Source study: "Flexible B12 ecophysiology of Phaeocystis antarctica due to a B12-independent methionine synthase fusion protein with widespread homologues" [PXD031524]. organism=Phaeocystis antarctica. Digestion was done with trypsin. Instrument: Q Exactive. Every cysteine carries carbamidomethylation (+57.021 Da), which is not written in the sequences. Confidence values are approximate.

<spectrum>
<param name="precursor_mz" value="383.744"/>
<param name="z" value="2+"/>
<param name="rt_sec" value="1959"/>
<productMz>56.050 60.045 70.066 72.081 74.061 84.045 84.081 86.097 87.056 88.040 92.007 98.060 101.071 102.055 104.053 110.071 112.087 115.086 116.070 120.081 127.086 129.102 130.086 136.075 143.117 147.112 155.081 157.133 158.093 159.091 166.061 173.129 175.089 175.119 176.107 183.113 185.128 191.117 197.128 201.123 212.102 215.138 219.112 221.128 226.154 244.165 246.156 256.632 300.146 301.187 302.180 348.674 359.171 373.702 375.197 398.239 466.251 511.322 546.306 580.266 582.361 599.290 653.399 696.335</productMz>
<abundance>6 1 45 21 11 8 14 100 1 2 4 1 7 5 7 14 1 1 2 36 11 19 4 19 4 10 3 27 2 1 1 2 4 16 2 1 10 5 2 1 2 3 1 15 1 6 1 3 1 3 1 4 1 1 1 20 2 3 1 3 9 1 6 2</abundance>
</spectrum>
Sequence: LAALPGPK
Estimated probability: 99%
Mods: none
Chemical formula: C36H63N9O9
Matched intensity: 56%
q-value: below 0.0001
Protein: Adenosine kinase (PANT1444_LOCUS18056, A0A7S0HYE6)
Residues: 228-235
Neutral mass: 765.473 Da
Order not fixed by the main ion series: none
What each peak is:
| m/z | ion |
|---|---|
| 147.112 | y1 |
| 244.165 | y2 |
| 301.187 | y3 |
| 398.239 | y4 |
| 511.322 | y5 |
| 582.361 | y6 |
| 653.399 | y7 |
| 185.128 | b2 |
| 129.102 | y1-H2O |
| 130.086 | y1-NH3 |
| 226.154 | y2-H2O |
| 157.133 | a2 |
| 127.086 | int PG-CO |
| 155.081 | int PG |
| 70.066 | imm. P |
| 84.081 | imm. K-NH3 |
| 86.097 | imm. L/I |